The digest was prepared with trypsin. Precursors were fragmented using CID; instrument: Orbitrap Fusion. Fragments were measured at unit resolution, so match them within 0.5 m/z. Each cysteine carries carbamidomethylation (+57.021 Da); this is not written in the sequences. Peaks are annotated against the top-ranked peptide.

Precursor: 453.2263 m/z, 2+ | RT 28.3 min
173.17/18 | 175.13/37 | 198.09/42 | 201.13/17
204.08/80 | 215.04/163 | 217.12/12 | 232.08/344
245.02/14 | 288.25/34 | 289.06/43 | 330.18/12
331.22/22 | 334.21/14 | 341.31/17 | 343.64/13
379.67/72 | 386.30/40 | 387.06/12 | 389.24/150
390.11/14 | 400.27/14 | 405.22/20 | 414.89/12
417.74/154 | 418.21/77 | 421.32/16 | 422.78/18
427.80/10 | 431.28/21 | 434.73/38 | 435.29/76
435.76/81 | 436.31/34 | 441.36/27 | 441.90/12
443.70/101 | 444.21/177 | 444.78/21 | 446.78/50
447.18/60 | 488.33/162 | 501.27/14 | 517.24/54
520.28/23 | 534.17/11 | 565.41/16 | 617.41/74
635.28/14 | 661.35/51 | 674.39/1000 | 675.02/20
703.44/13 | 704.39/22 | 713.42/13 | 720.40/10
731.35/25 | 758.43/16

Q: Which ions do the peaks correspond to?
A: y6 674.39 | b2 232.08 | prec-H2O^2 444.21 | b2-NH3 215.04 | y4 488.33 | y7^2 417.74 | y3 389.24 | a2 204.08 | b4 418.21 | y5 617.41 | b5 517.24 | b3 289.06 | y1 175.13 | y2 288.25 | b7 731.35 | y3 isotope 390.11

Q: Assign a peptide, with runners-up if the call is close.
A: ACGEVTLR
Assignment confidence: confident

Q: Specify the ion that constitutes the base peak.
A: m/z 674.39 = y6; the last 6 residues (GEVTLR), charge 1+.

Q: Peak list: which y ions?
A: y1, y2, y3, y4, y5, y6 and y7.

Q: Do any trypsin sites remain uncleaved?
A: No.